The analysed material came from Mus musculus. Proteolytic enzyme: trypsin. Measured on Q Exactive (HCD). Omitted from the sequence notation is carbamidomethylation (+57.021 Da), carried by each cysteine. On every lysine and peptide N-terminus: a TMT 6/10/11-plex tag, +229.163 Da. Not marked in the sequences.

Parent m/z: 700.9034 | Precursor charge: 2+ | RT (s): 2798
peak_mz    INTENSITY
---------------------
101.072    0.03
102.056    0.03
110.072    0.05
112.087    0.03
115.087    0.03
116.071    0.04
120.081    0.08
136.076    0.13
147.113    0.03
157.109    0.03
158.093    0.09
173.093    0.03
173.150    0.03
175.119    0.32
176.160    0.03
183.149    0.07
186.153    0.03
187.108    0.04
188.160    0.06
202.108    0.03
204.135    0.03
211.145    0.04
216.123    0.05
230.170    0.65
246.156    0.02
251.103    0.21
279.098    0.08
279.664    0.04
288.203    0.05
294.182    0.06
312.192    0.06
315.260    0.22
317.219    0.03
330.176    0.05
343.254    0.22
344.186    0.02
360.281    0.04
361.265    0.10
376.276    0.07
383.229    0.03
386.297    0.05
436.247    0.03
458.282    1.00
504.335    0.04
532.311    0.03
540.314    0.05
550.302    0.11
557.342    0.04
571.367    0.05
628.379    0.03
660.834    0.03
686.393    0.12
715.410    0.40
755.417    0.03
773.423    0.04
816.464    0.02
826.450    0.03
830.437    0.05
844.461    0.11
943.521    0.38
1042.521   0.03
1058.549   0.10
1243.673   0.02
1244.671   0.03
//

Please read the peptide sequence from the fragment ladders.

The precursor ion (m/z 700.9034, charge 2+) has a neutral mass of 1399.792 Da.

Take water plus a proton (19.018) as the start and read the y series from the C-terminus:
y1 175.119: +156.101 = R
y2 246.156: +71.037 = A
y? 557.342: +311.186 = a gap that this step does not resolve
y? 628.379: +71.037 = A
y? 715.410: +87.031 = S
y? 830.437: +115.027 = D
y? 943.521: +113.084 = L/I
y? 1058.549: +115.028 = D
From the last y ion up to MH+: 342.25 = L/I with the terminal +229.16

b ladder (N-terminus first), start = proton (1.007):
b1 343.254: +342.247 = L/I with the terminal +229.16
b2 458.282: +115.028 = D
b3 571.367: +113.085 = L/I
b4 686.393: +115.026 = D
b5 773.423: +87.030 = S
b6 844.461: +71.038 = A

The steps fix LDLDSA[311.186]AR, where a mass stands for residues that they leave open. Each L may be isoleucine.

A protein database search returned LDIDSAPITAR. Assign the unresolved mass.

Gap 311.186 -> PIT (311.185)
Peptide mass: 1399.787 Da (calculated).

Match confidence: confident
Annotated peaks:
112.087	immonium R-NH3
157.109	y1-H2O
158.093	y1-NH3
173.093	TA internal
175.119	y1
183.149	PI-CO internal
211.145	PI internal
230.170	whole tag
246.156	y2
294.182	PIT-H2O internal
312.192	PIT internal
315.260	a1
330.176	y3-NH3
343.254	b1
383.229	APIT internal
458.282	b2
540.314	y5-NH3
557.342	y5
571.367	b3
628.379	y6
686.393	b4
715.410	y7
755.417	b5-H2O
773.423	b5
816.464	a6
826.450	b6-H2O
830.437	y8
844.461	b6
943.521	y9
1058.549	y10